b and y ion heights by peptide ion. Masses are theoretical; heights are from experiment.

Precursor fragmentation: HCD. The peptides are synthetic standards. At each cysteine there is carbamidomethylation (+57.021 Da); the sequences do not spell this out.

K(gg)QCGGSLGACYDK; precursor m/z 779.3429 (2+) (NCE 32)
147.113 [130] = y1 / 262.140 [230] = y2 / 371.204 [230] = b2 / 425.203 [210] = y3 / 531.234 [150] = b3 / 585.234 [360] = y4 / 588.256 [50] = b4 / 645.277 [30] = b5 / 656.271 [130] = y5 / 713.292 [490] = y6
732.309 [30] = b6 / 826.376 [180] = y7 / 845.393 [60] = b7 / 913.408 [130] = y8 / 970.430 [160] = y9 / 973.452 [60] = b9 / 1027.451 [509] = y10 / 1133.483 [40] = b10 / 1187.482 [999] = y11 / 1315.541 [130] = y12

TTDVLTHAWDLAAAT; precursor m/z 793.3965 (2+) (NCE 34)
120.066 [360] = y1 / 191.103 [350] = y2 / 203.103 [310] = b2 / 262.140 [30] = y3 / 318.130 [380] = b3 / 333.177 [20] = y4 / 417.198 [180] = b4 / 513.256 [40] = b9^2 / 530.282 [60] = b5 / 570.770 [410] = b10^2
627.312 [140] = b11^2 / 631.330 [60] = b6 / 662.830 [80] = b12^2 / 698.349 [10] = b13^2 / 768.389 [160] = b7 / 839.426 [380] = b8 / 1025.505 [140] = b9 / 1140.532 [999] = b10 / 1253.616 [280] = b11 / 1324.653 [230] = b12
1395.690 [80] = b13

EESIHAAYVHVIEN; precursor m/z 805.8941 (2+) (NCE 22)
133.061 [20] = y1 / 259.092 [20] = b2 / 262.103 [90] = y2 / 346.124 [30] = b3 / 375.187 [170] = y3 / 459.209 [30] = b4 / 474.256 [60] = y4 / 569.270 [230] = b10^2 / 576.793 [110] = y10^2 / 596.267 [120] = b5
611.315 [170] = y5 / 618.804 [519] = b11^2 / 633.336 [20] = y11^2 / 667.305 [110] = b6 / 675.346 [559] = b12^2 / 676.852 [110] = y12^2 / 710.383 [50] = y6 / 738.342 [90] = b7 / 739.867 [999] = b13^2 / 741.373 [40] = y13^2
873.446 [60] = y7 / 901.405 [50] = b8 / 944.484 [100] = y8 / 1000.473 [150] = b9 / 1015.521 [110] = y9 / 1137.532 [80] = b10 / 1152.580 [100] = y10 / 1236.601 [130] = b11 / 1349.685 [60] = b12

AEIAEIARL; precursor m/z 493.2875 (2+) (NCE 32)
132.102 [10] = y1 / 201.087 [519] = b2 / 288.203 [30] = y2 / 314.171 [150] = b3 / 359.240 [130] = y3 / 385.208 [30] = b4 / 472.324 [230] = y4 / 514.251 [10] = b5 / 601.367 [450] = y5 / 672.404 [999] = y6
785.488 [480] = y7 / 914.531 [20] = y8

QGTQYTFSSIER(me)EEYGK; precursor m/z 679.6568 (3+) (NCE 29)
147.113 [80] = y1 / 186.087 [80] = b2 / 204.134 [150] = y2 / 287.135 [170] = b3 / 367.198 [170] = y3 / 496.240 [20] = y4 / 562.783 [70] = y9^2 / 606.299 [280] = y10^2 / 625.283 [20] = y5 / 679.833 [949] = y11^2
730.357 [999] = y12^2 / 795.400 [30] = y6 / 811.888 [789] = y13^2 / 875.918 [180] = y14^2 / 924.442 [30] = y7 / 926.442 [170] = y15^2 / 945.929 [30] = b16^2 / 954.952 [200] = y16^2 / 1037.526 [30] = y8 / 1124.558 [70] = y9
1211.590 [100] = y10

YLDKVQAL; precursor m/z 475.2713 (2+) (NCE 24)
132.102 [450] = y1 / 203.139 [470] = y2 / 277.155 [709] = b2 / 331.198 [90] = y3 / 374.205 [100] = b6^2 / 392.182 [70] = b3 / 393.740 [30] = y7^2 / 430.266 [30] = y4 / 520.277 [30] = b4 / 558.361 [60] = y5
619.345 [50] = b5 / 673.388 [999] = y6 / 747.404 [190] = b6 / 786.472 [260] = y7 / 818.441 [250] = b7